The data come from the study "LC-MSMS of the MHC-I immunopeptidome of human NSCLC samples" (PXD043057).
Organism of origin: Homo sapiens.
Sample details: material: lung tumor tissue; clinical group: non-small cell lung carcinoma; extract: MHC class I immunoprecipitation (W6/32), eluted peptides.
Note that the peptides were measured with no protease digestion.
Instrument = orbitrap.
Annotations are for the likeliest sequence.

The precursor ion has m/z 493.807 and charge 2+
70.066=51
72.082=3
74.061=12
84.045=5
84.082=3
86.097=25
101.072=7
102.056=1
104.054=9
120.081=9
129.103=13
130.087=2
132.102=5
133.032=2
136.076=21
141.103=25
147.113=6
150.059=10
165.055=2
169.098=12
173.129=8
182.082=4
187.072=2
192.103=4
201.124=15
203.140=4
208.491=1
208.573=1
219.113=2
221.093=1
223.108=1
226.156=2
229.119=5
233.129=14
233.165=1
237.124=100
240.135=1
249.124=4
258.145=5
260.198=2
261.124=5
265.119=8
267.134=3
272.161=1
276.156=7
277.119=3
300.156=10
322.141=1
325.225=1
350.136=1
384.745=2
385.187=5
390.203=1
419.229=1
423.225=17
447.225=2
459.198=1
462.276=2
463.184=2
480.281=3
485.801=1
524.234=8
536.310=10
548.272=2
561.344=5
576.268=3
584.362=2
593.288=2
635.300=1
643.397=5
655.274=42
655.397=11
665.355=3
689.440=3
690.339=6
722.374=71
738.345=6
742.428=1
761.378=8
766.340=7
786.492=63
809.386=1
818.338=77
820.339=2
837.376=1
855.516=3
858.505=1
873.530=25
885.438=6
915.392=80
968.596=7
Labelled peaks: 786.492 y7, 70.066 Imm-P, 873.530 y8, 86.097 Imm-L/I, 201.124 b2, 655.397 int(PKVKMA), 104.054 Imm-M, 173.129 a2, 561.344 y5, 132.102 y1, 203.140 y2, 72.082 Imm-V, 84.082 Imm-K-NH3, 689.440 y6, 855.516 b8, 584.362 int(PKVKM), 462.276 y4, 325.225 int(PKV)
Shortlist:
1) ISPKVKMAL (99%)
Formula: C45H83N11O11S
Theoretical neutral mass: 985.5994 Da
Cleavages seen: 7 of 8
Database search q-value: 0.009
Neutral mass: 985.599 Da
Probable co-eluting peptide: APYMRSMM, charge 2, m/z 493.72; its peaks: 150.059 y1, 169.098 b2, 524.234 y4, 655.274 y5, 818.338 y6, 837.376 b7, 915.392 y7